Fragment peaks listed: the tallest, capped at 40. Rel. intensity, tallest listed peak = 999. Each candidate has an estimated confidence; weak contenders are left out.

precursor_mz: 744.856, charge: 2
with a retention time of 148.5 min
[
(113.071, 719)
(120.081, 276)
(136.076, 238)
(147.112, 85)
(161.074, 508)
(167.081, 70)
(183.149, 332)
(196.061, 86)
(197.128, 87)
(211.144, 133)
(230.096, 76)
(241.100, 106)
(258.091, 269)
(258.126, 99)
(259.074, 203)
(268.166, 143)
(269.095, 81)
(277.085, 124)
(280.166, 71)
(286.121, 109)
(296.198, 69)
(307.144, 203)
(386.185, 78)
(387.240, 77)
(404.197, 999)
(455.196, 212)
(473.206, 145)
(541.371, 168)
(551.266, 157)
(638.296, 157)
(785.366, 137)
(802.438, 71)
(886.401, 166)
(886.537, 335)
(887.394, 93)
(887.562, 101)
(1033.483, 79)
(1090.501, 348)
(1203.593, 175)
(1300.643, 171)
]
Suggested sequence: [+57.0215]-MPLGFTFSFPC[+57.0215]K
Est. probability: 0.75
Lower-ranked matches: M[+57.0215]PLGFTFSFPC[+57.0215]K - 0.15
Protein: Hexokinase-1 (Hk1, P17710); Protein positions: 652-663; Organism: Mus musculus; Measured neutral mass: 1487.697 Da
Assignments, assuming the first:
Imm-F: 120.081
y1: 147.112
a1: 161.074
int. PL-CO: 183.149
int. PL: 211.144
int. PC[+57.0215]-CO: 230.096
int. PC[+57.0215]: 258.091
a2: 258.126
int. PLG: 268.166
b2: 286.121
y2: 307.144
y3-H2O: 386.185
y3: 404.197
y4: 551.266
y5: 638.296
y6: 785.366
y7: 886.401
y8: 1033.483
y9: 1090.501
y10: 1203.593
y11: 1300.643

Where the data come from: Sample from Mus musculus. The proteins had been digested by trypsin. Peptides were fragmented with HCD and the spectra were recorded on Q Exactive Plus.